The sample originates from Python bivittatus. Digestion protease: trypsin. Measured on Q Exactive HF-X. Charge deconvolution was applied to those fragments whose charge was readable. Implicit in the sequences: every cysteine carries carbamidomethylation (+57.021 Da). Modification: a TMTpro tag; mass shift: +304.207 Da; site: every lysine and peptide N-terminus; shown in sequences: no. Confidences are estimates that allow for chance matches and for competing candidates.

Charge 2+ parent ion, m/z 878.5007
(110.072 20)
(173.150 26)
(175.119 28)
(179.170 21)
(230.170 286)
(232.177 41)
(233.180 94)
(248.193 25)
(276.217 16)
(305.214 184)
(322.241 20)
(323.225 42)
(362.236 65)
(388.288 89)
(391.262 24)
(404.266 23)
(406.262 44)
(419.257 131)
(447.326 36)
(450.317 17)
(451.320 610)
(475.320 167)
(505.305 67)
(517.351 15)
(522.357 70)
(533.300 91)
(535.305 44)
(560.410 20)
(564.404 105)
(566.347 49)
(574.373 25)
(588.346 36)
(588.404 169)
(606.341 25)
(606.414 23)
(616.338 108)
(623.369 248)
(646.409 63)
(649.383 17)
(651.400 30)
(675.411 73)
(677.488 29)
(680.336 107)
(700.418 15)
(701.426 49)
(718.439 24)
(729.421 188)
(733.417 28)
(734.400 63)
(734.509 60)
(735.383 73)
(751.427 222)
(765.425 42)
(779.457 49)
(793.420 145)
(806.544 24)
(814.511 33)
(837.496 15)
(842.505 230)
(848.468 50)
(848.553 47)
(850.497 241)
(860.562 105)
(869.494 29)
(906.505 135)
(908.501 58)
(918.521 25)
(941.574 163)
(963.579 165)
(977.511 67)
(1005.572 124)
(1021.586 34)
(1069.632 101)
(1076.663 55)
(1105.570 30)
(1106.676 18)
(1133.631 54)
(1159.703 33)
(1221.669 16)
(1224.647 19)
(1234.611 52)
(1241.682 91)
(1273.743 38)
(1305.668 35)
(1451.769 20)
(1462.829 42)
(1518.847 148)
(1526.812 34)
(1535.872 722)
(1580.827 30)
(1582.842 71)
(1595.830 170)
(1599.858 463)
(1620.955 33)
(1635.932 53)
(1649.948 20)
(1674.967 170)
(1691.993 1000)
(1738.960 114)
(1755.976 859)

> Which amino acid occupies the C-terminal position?
Lysine (K)

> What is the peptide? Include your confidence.
NNM[Oxidation]IIVQGDK (confidence 99%)

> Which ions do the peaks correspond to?
305.214 → tag ion
391.262 → a(1)
419.257 → b(1)
451.320 → y(1)
505.305 → a(2)
533.300 → b(2)
566.347 → y(2)
606.341 → y(3)-NH3
616.338 → b(3)-CH4SO
623.369 → y(3)
680.336 → b(3)
729.421 → b(4)-CH4SO
733.417 → y(4)-H2O
734.400 → y(4)-NH3
751.427 → y(4)
765.425 → a(4)
793.420 → b(4)
842.505 → b(5)-CH4SO
850.497 → y(5)
869.494 → prec-H2O²⁺
906.505 → b(5)
941.574 → b(6)-CH4SO
963.579 → y(6)
1005.572 → b(6)
1069.632 → b(7)-CH4SO
1076.663 → y(7)
1133.631 → b(7)
1159.703 → y(8)-CH4SO
1241.682 → b(9)-CH4SO
1273.743 → y(9)-CH4SO
1305.668 → b(9)

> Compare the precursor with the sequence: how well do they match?
That is an error of +1.3 ppm, since the calculated m/z is 878.4996.

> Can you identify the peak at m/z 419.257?
It is b(1) at m/z 419.257: the first residue (N), charge 1+.

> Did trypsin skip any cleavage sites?
Count: 0.

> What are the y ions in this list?
y1, y2, y3, y4, y5, y6 and y7.